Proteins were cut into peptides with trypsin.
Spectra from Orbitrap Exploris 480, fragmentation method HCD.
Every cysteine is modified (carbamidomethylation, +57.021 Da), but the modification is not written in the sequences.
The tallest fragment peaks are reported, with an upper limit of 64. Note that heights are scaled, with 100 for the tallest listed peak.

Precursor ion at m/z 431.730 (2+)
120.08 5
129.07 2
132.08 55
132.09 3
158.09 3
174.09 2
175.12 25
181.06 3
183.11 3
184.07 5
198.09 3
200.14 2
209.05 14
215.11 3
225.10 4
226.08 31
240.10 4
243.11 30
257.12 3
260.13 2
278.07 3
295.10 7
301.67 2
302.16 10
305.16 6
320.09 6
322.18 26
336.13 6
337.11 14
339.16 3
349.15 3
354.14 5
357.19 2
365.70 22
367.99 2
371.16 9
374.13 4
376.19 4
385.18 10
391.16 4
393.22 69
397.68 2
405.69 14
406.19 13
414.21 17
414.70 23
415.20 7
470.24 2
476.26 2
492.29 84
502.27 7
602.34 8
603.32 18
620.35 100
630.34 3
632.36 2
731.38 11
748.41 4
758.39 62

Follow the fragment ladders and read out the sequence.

The precursor at m/z 431.730 with charge 2+ has a neutral mass of 861.445 Da.

y series (read from the C-terminus; start 19.018, water plus a proton):
y1 175.12: +156.10 = R
y2 322.18: +147.06 = F
y3 393.22: +71.04 = A
y4 492.29: +99.07 = V
y5 620.35: +128.06 = Q
y6 748.41: +128.06 = Q
From the end of the y ladder to the whole peptide (MH+): 114.04 = N

b ladder (N-terminus first), start = proton (1.007):
b2 243.11: +242.10 = a gap consistent with N + Q
b3 371.16: +128.05 = Q
b4 470.24: +99.08 = V
(MH+ - H2O) less the final b ion: 374.20 = residues left unassigned

Peptide: NQQVAFR | calculated mass: 861.446 Da.

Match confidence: almost certain
Matched peaks:
- y5, 620.35
- y4, 492.29
- y3, 393.22
- b2-17, 226.08
- b2, 243.11
- y2, 322.18
- y1, 175.12
- y5-17, 603.32
- y6-17, 731.38
- y5-17^2+, 302.16
- b3, 371.16
- y2-17, 305.16
- b3-17, 354.14
- immonium F, 120.08
- y6, 748.41
- b2-18, 225.10
- y1-17, 158.09
- a2, 215.11
- internal QQ, 257.12
- b4, 470.24